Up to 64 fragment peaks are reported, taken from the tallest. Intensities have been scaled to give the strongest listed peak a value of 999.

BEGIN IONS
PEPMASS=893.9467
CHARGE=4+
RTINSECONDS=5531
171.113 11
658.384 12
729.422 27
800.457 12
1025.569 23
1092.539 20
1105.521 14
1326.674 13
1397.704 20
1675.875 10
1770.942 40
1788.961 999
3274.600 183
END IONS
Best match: AVQPFLDAWKEDDGIQAYKAGEDGPAAADALLAR
Assignment confidence: 60%
Not ruled out: something unlisted (confidence 40%)
Identified fragments: 658.384 [y6] | 729.422 [y7] | 800.457 [y8] | 1025.569 [y11] | 1326.674 [y14] | 1397.704 [y15] | 3274.600 [y31] | 171.113 [b2]

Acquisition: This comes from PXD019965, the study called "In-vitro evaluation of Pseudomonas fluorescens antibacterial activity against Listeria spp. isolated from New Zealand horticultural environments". The sample was obtained from Pseudomonas fluorescens. enzyme=trypsin. The data come from TripleTOF 6600.